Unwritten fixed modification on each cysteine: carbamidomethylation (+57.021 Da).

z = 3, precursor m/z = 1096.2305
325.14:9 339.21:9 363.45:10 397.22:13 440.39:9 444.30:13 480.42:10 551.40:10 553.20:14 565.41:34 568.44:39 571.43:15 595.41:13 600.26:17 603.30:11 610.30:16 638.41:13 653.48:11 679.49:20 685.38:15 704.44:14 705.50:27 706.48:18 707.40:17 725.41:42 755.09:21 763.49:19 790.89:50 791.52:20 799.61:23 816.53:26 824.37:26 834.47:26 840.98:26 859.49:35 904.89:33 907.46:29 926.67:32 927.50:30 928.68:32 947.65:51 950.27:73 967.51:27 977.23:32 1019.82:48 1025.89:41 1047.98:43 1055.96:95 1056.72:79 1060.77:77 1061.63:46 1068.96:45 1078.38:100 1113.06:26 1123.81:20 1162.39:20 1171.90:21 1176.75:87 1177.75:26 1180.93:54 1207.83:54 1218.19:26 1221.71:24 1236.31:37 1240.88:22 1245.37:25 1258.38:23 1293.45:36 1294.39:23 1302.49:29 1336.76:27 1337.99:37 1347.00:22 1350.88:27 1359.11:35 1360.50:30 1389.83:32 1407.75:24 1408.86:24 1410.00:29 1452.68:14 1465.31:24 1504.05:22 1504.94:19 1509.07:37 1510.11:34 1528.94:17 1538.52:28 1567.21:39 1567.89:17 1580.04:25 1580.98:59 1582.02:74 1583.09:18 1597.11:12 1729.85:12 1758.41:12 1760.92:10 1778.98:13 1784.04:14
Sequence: VIEQTINEK(+8)LPDDFQTAEFLLEHGQLDK(+8) - near certain, 99%
Molecular formula: C134[13C]12H228N32[15N]4O49 | Theoretical neutral mass: 3285.6740 Da | Precursor error: -1.3 ppm | Bonds covered: 18 of 27 | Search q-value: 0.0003 | From protein: Acetyl-coenzyme A carboxylase carboxyl transferase subunit beta (accD, A6QHN5) | Organism: Staphylococcus aureus
Assigned peaks: 1055.96 (y18++), 1176.75 (b10), 1060.77 (y9), 950.27 (y16++), 1207.83 (y10), 1180.93 (y20++), 947.65 (y8), 1061.63 (y9 isotope), 1025.89 (y26+++), 1567.21 (b27++), 568.44 (y5), 1509.07 (y13 or b26++), 1359.11 (y23++), 1360.50 (b23++), 1302.49 (y22++), 1336.76 (y11), 705.50 (y6), 834.47 (y7), 1177.75 (b10 isotope), 816.53 (y7-H2O), 1245.37 (y21++), 1407.75 (y12), 1408.86 (y12 isotope), 1504.05 (b13), 755.09 (y13++), 1171.90 (y20-H2O++), 1504.94 (b13 isotope), 1528.94 (y26-H2O++), 571.43 (b5), 704.44 (y12++ or y18+++), 1784.04 (y15), 1778.98 (b15), 551.40 (y5-NH3)

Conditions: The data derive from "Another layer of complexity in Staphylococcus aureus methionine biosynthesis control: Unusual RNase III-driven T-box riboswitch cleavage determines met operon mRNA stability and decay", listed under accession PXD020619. The sample analysed here came from Staphylococcus aureus subsp. aureus str. Newman. Experimental condition: strain: Newman; material: cells; medium: chemically defined medium without methionine; treatment: methionine addition after methionine deprivation; dose: 10 mM methionine. The digestion used trypsin. Low-resolution MS/MS; allow 0.5 m/z on fragment masses.